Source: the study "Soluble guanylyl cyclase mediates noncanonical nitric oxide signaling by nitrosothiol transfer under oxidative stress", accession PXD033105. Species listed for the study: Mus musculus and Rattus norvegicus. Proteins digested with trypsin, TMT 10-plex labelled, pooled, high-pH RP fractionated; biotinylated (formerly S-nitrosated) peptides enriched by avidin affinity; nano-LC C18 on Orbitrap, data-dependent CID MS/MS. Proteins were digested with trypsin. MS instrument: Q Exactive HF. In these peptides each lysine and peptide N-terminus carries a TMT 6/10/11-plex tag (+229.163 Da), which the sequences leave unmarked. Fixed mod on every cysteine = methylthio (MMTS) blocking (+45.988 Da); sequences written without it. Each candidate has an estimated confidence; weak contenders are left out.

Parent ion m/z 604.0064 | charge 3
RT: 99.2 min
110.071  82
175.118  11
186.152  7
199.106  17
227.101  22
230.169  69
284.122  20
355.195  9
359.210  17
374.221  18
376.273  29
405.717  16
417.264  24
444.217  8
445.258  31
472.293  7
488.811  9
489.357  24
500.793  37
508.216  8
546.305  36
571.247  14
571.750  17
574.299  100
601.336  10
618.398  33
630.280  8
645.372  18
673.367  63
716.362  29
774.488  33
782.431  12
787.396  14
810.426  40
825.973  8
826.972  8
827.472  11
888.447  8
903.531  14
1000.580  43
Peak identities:
574.299	b4
110.071	immonium H
230.169	tag ion
673.367	b5
1000.580	y7
810.426	b6
500.793	y7^2
546.305	a4
774.488	y5
618.398	y3
445.258	b3
376.273	y1
489.357	y2
417.264	a3
227.101	int(PE)
284.122	int(PEG)
374.221	b2
645.372	a5
199.106	int(PE-CO)
405.717	b6^2
903.531	y6
782.431	a6
Sequence: SGAEVHPEGVELK
P(correct): 0.99
Modified residues: only the fixed ones; Chemical formula: C74[13C]8H134N18[15N]2O25; Theoretical neutral mass: 1809.0038 Da; Intensity explained: 79%; Bonds covered: 10 of 12; Measured neutral mass: 1808.997 Da